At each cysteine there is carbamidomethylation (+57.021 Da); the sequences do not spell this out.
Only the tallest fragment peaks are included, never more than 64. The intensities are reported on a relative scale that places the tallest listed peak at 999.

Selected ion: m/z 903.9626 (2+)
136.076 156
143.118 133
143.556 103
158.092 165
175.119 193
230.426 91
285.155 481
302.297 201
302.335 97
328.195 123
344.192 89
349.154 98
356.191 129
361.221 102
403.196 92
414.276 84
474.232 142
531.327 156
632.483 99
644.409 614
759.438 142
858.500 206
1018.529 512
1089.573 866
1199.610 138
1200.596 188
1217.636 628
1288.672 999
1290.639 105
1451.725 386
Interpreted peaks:
136.076 Imm-Y
143.118 a(2)
158.092 y(1)-NH3
175.119 y(1)
285.155 b(3)
328.195 a(4)
344.192 y(3)-NH3
356.191 b(4)
361.221 y(3)
531.327 y(5)
644.409 y(6)
759.438 y(7)
858.500 y(8)
1018.529 y(9)
1089.573 y(10)
1199.610 y(11)-H2O
1200.596 y(11)-NH3
1217.636 y(11)
1288.672 y(12)
1451.725 y(13)
Best match: GLNAYAQACVDLGISVR (confident)
PTMs: only the fixed ones
Molecular formula: C77H127N23O25S
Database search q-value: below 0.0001
Protein's organism: Mus musculus
Observed mass: 1805.911 Da
Residues the ladder does not order: G1-N3, G13-I14, S15-V16

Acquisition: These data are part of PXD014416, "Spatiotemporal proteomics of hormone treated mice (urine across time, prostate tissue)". The sample originates from Mus musculus. Recorded for this sample: material: prostate; treatment: untreated; time: 8 weeks. enzyme=trypsin. MS/MS on Q Exactive, fragmentation by HCD.